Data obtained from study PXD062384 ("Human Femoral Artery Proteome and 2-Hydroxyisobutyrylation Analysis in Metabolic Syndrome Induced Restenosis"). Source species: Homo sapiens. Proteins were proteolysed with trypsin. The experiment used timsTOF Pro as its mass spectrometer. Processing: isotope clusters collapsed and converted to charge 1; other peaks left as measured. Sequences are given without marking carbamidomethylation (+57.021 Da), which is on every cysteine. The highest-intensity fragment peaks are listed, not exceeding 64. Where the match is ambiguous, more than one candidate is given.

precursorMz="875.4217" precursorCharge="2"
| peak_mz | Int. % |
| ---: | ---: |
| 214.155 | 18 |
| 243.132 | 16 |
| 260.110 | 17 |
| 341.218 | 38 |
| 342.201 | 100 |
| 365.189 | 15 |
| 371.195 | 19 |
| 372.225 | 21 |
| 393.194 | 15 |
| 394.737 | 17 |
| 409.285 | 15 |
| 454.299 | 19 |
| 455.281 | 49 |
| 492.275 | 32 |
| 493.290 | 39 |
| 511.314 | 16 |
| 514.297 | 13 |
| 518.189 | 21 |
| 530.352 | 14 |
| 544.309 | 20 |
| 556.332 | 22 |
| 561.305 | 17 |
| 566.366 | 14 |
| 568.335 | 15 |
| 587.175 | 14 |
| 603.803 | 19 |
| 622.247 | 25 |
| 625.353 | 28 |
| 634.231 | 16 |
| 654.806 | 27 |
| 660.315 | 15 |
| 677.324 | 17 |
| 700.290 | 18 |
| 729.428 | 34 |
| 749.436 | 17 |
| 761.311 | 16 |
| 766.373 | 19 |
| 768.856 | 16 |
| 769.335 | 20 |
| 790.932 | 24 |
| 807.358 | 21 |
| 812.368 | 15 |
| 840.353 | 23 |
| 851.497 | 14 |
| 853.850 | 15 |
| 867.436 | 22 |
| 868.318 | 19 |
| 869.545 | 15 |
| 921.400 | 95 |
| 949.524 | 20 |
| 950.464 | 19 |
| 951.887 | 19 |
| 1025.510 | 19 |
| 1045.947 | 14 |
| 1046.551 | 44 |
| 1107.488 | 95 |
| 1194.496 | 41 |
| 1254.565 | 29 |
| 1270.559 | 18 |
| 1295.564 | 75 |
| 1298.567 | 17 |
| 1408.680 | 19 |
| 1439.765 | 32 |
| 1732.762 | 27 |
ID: VLQ(deam)LTSWDEDAWASK
Chance of being right: 90%
Alternatives: none
Molecular formula: C79H116N18O27
Precursor mass error: +1.8 ppm
Bonds covered: 7 of 14
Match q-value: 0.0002
Protein match: Vinculin (VCL, P18206)
Residues: 247-261
Precursor neutral mass: 1748.829 Da
Interpreted peaks:
b3	342.201
b4	455.281
int(SWDE)	518.189
b5	556.332
b6-H2O	625.353
y6	677.324
y13^2	769.335
y8	921.400
y9	1107.488
y10	1194.496
y11	1295.564